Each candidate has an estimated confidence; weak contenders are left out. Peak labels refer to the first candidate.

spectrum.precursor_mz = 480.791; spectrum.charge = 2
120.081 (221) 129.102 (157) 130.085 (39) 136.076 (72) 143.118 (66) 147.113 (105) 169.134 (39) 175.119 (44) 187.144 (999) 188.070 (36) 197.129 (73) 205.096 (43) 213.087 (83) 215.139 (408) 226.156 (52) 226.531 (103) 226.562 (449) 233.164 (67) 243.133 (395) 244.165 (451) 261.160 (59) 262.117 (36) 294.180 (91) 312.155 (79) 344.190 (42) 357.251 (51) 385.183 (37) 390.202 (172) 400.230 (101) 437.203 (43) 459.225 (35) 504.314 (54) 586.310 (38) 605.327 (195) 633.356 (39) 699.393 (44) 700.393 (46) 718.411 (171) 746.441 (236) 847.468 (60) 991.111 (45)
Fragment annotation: 147.113 [y1] | 244.165 [y2] | 357.251 [y3] | 504.314 [y4] | 633.356 [y5] | 746.441 [y6] | 215.139 [b2] | 129.102 [y1-H2O] | 130.085 [y1-NH3] | 226.156 [y2-H2O] | 197.129 [b2-H2O] | 187.144 [a2] | 233.164 [int(FL-CO)] | 243.133 [int(LE)] | 261.160 [int(FL)] | 390.202 [int(LEF)] | 120.081 [immonium F]
Call: TILEFLPK
Confidence: 0.99
Also possible: none in contention
Modified residues: none
Chemical formula: C47H77N9O12
Monoisotopic mass: 959.5692 Da
Explained intensity: 64%
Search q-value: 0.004
Taxon: Fervidobacterium changbaicum
Specificity: one end was not made by the enzyme

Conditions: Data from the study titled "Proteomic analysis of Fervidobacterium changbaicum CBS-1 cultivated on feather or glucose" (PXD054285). Sample origin: Fervidobacterium changbaicum. Sample details: strain: CBS-1; genome: CP026721. For digestion, trypsin was used. Spectrometer: Orbitrap Exploris 480.